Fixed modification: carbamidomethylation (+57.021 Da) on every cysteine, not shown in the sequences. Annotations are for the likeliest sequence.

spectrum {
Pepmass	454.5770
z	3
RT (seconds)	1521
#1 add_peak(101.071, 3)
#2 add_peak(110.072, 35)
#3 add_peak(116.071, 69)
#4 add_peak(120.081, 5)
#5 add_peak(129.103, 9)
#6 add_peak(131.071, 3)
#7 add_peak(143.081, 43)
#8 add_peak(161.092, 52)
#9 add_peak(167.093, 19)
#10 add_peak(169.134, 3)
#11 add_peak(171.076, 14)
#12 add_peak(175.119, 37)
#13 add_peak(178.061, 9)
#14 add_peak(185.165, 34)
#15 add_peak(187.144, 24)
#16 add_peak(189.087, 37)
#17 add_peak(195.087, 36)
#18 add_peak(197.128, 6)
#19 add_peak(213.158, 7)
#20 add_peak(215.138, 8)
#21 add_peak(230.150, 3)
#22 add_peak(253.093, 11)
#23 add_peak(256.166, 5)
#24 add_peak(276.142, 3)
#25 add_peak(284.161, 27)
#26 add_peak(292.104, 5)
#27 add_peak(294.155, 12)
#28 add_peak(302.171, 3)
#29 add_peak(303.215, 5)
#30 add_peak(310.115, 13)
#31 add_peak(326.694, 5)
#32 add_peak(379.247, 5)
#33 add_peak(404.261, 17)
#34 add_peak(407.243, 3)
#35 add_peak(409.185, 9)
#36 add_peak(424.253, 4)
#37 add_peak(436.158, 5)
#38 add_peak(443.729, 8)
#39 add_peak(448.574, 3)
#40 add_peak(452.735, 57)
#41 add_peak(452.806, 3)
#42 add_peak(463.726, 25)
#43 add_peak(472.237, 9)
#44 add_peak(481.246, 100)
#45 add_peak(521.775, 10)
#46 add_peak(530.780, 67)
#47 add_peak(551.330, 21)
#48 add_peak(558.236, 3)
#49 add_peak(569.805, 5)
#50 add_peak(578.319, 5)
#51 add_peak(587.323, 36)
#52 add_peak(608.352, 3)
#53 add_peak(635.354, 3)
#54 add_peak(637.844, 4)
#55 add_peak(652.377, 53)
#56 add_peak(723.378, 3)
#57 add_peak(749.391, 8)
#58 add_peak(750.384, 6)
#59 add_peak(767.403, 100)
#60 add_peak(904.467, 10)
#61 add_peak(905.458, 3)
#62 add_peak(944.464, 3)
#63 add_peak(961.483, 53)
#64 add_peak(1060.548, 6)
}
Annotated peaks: nothing assigned
Shortlist: unidentified

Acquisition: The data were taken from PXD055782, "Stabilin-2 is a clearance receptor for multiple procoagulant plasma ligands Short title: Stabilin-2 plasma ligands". The specimen is from Homo sapiens. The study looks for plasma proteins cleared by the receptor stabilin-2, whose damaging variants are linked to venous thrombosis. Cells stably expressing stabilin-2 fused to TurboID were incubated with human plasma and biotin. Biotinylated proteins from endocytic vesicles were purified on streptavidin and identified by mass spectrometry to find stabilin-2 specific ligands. Proteins were subjected to digestion with trypsin. Precursors were fragmented using HCD; instrument: Q Exactive.